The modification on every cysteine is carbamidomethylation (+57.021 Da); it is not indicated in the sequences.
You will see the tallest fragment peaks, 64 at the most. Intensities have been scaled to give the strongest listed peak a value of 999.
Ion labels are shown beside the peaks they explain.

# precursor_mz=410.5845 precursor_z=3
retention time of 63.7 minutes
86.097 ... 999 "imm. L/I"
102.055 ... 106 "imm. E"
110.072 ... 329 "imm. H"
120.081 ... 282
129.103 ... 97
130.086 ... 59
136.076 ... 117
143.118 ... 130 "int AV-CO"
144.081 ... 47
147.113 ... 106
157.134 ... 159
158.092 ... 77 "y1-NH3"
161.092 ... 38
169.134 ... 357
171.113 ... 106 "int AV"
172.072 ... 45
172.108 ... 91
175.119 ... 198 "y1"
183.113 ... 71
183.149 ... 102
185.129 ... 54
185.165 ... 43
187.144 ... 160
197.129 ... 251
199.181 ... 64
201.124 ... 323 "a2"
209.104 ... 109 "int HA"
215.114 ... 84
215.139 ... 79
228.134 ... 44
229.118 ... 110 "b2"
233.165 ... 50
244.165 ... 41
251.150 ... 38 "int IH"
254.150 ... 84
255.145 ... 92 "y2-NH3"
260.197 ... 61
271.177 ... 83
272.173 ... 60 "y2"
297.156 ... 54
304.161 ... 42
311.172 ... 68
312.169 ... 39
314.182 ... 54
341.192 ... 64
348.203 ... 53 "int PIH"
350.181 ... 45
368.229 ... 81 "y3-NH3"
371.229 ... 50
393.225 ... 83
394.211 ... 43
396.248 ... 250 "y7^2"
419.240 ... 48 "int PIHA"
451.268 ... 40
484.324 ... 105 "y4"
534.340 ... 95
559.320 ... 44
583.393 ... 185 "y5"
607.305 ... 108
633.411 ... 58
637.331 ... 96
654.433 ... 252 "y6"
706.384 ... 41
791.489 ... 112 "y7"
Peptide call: VEPIHAVVLPR - 99%
Elemental formula: C57H96N16O14 | Precursor mass error: +2.0 ppm | Bonds covered: 7 of 10 | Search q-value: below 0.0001 | Taxon: Mus musculus

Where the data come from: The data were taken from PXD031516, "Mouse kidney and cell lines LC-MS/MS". Species sampled: Mus musculus. The sample: genotype: wild type. The protease here was trypsin. Fragment ions were generated by HCD.